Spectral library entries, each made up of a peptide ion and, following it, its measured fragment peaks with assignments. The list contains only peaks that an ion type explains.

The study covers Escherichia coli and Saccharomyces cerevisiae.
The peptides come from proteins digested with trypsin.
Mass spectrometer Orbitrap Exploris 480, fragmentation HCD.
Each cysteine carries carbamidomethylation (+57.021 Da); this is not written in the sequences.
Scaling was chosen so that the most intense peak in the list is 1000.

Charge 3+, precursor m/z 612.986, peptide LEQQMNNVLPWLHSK
- 129.102 / 218 y1-H2O
- 147.113 / 198 y1
- 159.092 / 161 imm W
- 215.139 / 562 a2
- 225.098 / 89 int. HS
- 243.134 / 307 b2
- 284.140 / 119 int. PW
- 371.202 / 271 y3
- 384.214 / 193 y6^2
- 484.288 / 163 y4
- 630.296 / 72 b5
- 670.364 / 131 y5
- 749.413 / 164 y6-H2O
- 767.419 / 1000 y6
- 841.352 / 137 b7-NH3
- 858.374 / 255 b7
- 880.498 / 199 y7
- 957.438 / 87 b8
Match probability: 99%

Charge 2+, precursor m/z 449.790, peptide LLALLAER
- 157.134 / 66 int. LA-CO
- 175.119 / 207 y1
- 185.129 / 84 int. LA
- 199.181 / 624 a2
- 227.175 / 329 b2
- 287.135 / 26 y2-NH3
- 298.213 / 186 b3
- 301.188 / 19 y5^2
- 304.161 / 20 y2
- 358.172 / 33 y3-NH3
- 375.196 / 68 y3
- 384.731 / 19 y7-NH3^2
- 471.260 / 21 y4-NH3
- 601.367 / 235 y5
- 672.404 / 1000 y6
- 785.489 / 171 y7
Match probability: 99%

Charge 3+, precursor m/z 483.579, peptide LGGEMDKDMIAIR
- 143.118 / 124 a2
- 171.113 / 209 b2
- 175.119 / 471 y1
- 244.092 / 334 int. GGE
- 288.203 / 180 y2
- 359.242 / 532 y3
- 423.750 / 121 y7^2
- 472.323 / 230 y4
- 481.265 / 151 y8^2
- 546.780 / 186 y9^2
- 603.366 / 410 y5
- 668.324 / 1000 y12^2
- 718.392 / 775 y6
- 846.490 / 270 y7
- 961.504 / 510 y8
- 1092.556 / 133 y9
Match probability: 99%

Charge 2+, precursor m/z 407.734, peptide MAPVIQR
- 141.102 / 18 int. AP-CO
- 169.096 / 23 int. AP
- 169.133 / 542 int. PV-CO
- 175.090 / 564 a2
- 175.118 / 147 y1
- 197.128 / 260 int. PV
- 203.085 / 168 b2
- 242.150 / 27 int. IQ
- 286.149 / 42 y2-NH3
- 298.182 / 11 y5-NH3^2
- 303.177 / 84 y2
- 306.695 / 982 y5^2
- 310.212 / 31 int. PVI
- 342.212 / 15 y6^2
- 399.233 / 41 y3-NH3
- 416.261 / 727 y3
- 438.274 / 12 int. PVIQ
- 515.330 / 508 y4
- 595.357 / 41 y5-NH3
- 612.383 / 1000 y5
- 683.418 / 136 y6
Match probability: 99%

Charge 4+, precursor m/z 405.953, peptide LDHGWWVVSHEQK
- 129.103 / 246 y1-H2O
- 130.086 / 126 y1-NH3
- 147.113 / 121 y1
- 159.092 / 1000 imm W
- 271.139 / 90 y4^2
- 275.171 / 111 y2
- 310.115 / 196 int. DHG
- 314.655 / 200 y5^2
- 324.167 / 93 int. VSH
- 354.142 / 177 int. SHE
- 364.190 / 261 y6^2
- 386.204 / 206 y3-H2O
- 413.725 / 119 y7^2
- 453.210 / 130 int. VSHE
- 482.201 / 114 int. SHEQ
- 496.195 / 188 int. DHGW
- 541.272 / 187 y4
- 581.282 / 157 a5
- 609.277 / 147 b5
- 610.290 / 92 y5-H2O
- 628.306 / 777 y5
- 727.372 / 435 y6
- 795.354 / 101 b6
Match probability: 99%

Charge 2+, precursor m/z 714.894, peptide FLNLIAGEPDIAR
- 120.081 / 402 imm F
- 200.139 / 255 int. LN-CO
- 228.134 / 228 int. LN
- 233.165 / 334 a2
- 261.159 / 283 b2
- 359.240 / 224 y3
- 375.202 / 662 b3
- 488.282 / 216 b4
- 571.319 / 337 y5
- 757.387 / 539 y7
- 828.418 / 1000 y8
- 941.508 / 460 y9
- 1054.590 / 246 y10
Match probability: 99%